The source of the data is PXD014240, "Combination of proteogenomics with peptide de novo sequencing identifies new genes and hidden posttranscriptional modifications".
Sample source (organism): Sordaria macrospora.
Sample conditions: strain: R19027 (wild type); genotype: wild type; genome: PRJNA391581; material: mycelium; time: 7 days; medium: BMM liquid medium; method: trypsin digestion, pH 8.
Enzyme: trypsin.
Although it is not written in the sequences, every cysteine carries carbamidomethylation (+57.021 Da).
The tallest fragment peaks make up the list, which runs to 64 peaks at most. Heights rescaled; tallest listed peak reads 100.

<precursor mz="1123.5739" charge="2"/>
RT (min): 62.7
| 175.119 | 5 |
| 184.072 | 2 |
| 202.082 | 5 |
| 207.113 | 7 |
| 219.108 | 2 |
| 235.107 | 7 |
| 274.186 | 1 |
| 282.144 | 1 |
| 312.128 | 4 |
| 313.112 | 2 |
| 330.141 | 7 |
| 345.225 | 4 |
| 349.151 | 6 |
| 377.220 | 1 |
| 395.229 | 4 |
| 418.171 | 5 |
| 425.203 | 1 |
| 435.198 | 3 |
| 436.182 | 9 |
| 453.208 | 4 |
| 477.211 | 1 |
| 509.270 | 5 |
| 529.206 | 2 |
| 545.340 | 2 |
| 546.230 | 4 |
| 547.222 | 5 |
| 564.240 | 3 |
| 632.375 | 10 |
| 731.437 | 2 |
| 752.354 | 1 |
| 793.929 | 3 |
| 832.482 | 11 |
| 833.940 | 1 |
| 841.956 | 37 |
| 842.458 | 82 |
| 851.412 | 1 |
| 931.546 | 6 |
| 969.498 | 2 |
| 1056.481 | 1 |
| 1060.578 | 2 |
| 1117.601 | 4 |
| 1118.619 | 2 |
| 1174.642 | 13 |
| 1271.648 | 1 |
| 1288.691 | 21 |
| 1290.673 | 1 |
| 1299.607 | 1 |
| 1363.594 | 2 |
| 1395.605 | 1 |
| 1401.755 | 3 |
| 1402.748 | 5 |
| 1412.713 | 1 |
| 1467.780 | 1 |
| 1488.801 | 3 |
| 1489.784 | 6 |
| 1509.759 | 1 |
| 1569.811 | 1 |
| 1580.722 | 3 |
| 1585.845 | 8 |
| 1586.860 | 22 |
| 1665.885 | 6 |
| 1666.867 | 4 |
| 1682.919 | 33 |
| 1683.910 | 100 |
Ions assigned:
175.119: y(1)
184.072: internal NS-H2O
202.082: internal NS
207.113: a(2)
235.107: b(2)
274.186: y(2)
282.144: internal PPS
312.128: internal NSQ-H2O
330.141: internal NSQ
345.225: y(3)
349.151: b(3)
395.229: internal PPSL
418.171: b(4)-H2O
436.182: b(4)
477.211: internal FNSQ
509.270: internal PPSLN
545.340: y(5)
546.230: b(5)-H2O
547.222: b(5)-NH3
564.240: b(5)
632.375: y(6)
731.437: y(7)
832.482: y(8)
841.956: y(17) 2+
931.546: y(9)
1117.601: y(11)
1174.642: y(12)
1271.648: y(13)-NH3
1288.691: y(13)
1401.755: y(14)
1402.748: y(14) isotope
1488.801: y(15)
1585.845: y(16)
1665.885: y(17)-NH3
1682.919: y(17)
Proposed peptides:
* SFNSQPPSLNGGEVTVSSIAVR [0.99]
Modifications: none | Calculated mass: 2245.1339 Da | Mass error: -0.3 ppm | Explained intensity: 49% | Bond coverage: 18 of 21 | From protein: Cellular morphogenesis protein (SMACR_00426, A0A8S8ZSJ4) | Measured neutral mass: 2245.133 Da